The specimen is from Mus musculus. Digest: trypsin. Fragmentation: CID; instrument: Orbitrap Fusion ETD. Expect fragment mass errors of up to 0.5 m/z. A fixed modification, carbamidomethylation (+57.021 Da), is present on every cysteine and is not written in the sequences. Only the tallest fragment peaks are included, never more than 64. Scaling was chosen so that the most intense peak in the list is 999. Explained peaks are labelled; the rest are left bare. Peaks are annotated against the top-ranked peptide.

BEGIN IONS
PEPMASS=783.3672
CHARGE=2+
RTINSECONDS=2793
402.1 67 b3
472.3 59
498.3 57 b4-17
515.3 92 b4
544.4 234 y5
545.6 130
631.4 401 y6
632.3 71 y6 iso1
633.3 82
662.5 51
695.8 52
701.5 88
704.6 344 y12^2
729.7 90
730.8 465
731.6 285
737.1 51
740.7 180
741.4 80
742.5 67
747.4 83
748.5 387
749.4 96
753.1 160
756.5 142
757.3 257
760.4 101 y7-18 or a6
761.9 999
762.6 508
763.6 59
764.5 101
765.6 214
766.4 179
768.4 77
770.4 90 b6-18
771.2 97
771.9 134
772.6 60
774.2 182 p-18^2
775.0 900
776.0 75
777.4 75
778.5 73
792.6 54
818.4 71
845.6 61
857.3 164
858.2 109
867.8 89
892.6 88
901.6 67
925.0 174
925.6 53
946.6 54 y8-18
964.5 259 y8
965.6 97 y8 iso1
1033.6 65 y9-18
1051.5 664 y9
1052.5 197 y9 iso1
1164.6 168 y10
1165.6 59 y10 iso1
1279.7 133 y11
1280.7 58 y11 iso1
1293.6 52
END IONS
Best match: (carb)-DKDISWFSPNGEK - probable, 90%
Chemical formula: C69H100N18O24 | Intensity explained: 32% | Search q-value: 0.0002 | Species: Mus musculus